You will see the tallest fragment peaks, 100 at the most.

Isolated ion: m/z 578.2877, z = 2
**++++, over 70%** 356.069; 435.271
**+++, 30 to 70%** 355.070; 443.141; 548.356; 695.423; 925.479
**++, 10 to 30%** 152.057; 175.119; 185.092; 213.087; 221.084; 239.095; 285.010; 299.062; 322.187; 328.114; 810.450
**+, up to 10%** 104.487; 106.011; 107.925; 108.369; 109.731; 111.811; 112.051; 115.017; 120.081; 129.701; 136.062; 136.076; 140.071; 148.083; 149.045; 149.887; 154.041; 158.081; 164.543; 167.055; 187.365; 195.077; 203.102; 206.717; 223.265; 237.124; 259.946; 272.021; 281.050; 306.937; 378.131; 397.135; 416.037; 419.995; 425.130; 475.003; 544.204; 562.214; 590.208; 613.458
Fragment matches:
immonium F	120.081
y(1)	175.119
a(2)	203.102
b(2)-H2O	213.087
y(2)	322.187
b(3)-H2O	328.114
DDF internal	378.131
y(3)	435.271
b(4)-H2O	443.141
y(4)	548.356
b(5)-H2O	590.208
y(5)	695.423
y(6)	810.450
y(7)	925.479
Proposed peptide: ETDDFIIFR [confident]
Molecular formula: C53H78N12O17
Cleavages seen: 7 of 8
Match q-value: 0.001
From protein: ZP domain-containing protein (A0A913XQT1)
Species: Exaiptasia diaphana
Stretches of unproven order: E1-T2

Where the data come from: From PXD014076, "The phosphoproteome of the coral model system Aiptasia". The sample material stems from Exaiptasia diaphana. The sample: material: whole anemones; extract: TiO2 phosphopeptide enrichment after high pH fractionation. Protease: trypsin. The peak lists were processed by MaxQuant, which moves fragments of known charge to their 1+ m/z.